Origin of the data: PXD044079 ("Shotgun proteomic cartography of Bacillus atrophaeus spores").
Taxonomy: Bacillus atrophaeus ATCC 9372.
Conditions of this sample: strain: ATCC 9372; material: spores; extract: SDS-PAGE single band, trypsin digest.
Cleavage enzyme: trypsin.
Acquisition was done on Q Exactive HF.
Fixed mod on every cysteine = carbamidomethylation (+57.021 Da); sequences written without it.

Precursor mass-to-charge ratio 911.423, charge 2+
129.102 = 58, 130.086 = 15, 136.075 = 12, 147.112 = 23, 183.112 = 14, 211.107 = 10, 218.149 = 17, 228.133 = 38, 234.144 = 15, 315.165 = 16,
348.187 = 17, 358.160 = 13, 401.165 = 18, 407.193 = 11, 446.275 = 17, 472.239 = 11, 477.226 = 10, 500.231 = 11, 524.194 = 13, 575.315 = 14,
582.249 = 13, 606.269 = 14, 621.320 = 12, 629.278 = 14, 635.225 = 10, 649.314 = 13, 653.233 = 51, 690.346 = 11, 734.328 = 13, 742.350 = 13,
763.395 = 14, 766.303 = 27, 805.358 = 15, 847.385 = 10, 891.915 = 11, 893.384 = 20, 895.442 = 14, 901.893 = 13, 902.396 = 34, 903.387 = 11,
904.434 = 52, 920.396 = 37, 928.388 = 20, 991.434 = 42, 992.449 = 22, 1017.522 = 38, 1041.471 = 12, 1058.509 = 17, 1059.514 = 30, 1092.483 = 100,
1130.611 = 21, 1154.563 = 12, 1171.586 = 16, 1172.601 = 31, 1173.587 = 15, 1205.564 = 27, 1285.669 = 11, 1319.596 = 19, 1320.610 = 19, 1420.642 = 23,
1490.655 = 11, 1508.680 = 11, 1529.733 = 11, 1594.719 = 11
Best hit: LNSSTNLTADDDEWLK
Conf.: strong, 90%
Modified residues: none | Molecular formula: C77H120N20O31 | Calculated monoisotopic mass: 1820.8428 Da | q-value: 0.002 | Protein: Cysteine--tRNA ligase (cysS, A0ABM5M3E5) | Residues: 330-345 | Precursor neutral mass: 1820.831 Da | Order taken from the database: L1-N2, W14-L15
Marked peaks: 129.102 -> y1-H2O | 130.086 -> y1-NH3 | 147.112 -> y1 | 211.107 -> b2-NH3 | 228.133 -> b2 | 315.165 -> b3 | 446.275 -> y3 | 575.315 -> y4 | 690.346 -> y5 | 920.396 -> y7 | 991.434 -> y8 | 1092.483 -> y9 | 1205.564 -> y10 | 1319.596 -> y11 | 1320.610 -> y11 M+1 | 1420.642 -> y12 | 1490.655 -> y13-NH3 | 1594.719 -> y14